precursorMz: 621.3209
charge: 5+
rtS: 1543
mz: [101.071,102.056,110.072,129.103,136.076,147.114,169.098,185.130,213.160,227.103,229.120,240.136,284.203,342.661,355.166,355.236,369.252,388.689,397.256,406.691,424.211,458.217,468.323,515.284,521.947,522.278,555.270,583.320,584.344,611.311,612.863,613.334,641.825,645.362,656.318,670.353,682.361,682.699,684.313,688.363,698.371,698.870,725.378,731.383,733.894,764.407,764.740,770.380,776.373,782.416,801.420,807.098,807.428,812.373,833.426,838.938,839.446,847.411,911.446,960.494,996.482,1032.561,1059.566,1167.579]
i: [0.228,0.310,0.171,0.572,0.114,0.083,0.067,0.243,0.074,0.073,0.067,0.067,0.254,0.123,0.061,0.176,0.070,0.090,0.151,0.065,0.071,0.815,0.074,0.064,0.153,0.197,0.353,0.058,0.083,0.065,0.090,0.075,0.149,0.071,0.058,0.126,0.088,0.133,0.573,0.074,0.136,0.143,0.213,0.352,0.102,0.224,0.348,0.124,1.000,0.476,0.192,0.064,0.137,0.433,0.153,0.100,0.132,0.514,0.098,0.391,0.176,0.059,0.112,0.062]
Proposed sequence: RWDPEQVEEEKIPALGTKYYSADIHK [confident]
Mass error: +7.2 ppm | Explained intensity: 67% | Backbone bonds with an ion: 17 of 25 | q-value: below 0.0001 | Source protein: Polyamine aminopropyltransferase (speE, A0A8S0W6K7) | Position in protein: 237-262 | Protein's organism: Acididesulfobacillus acetoxydans
Fragment ions:
101.07 Imm-Q
102.06 Imm-E
110.07 Imm-H
129.10 y1-H2O
136.08 Imm-Y
147.11 y1
169.10 PA internal
185.13 AL internal
227.10 PE internal
229.12 VE internal
342.66 b5++
355.17 PEQ internal
397.26 y3
406.69 b6++
458.22 b3
521.95 y14+++
522.28 y14+++ iso1
555.27 b4
583.32 y5
641.83 y11++
645.36 y17+++
656.32 a5
670.35 y6
684.31 b5
688.36 y18+++
698.37 y12++
698.87 y12++ iso1
725.38 y13-NH3++
731.38 y19+++
733.89 y13++
764.41 y20+++
764.74 y20+++ iso1
770.38 b12++
782.42 y14++
807.10 y21+++
807.43 y21+++ iso1
812.37 b6
833.43 y7
911.45 b7
996.48 y8

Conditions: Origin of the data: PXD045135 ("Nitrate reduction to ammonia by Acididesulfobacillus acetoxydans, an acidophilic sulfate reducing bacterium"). The analysed material came from Acididesulfobacillus acetoxydans. Sample details: strain: DSM 29876; material: cells; medium: anoxic basal medium with glycerol and yeast extract; time: mid-exponential phase; treatment: sulfate as electron acceptor (20 mM sulfate). Enzyme used for proteolysis: trypsin. Spectra were acquired by HCD fragmentation; the instrument was Orbitrap Exploris 480.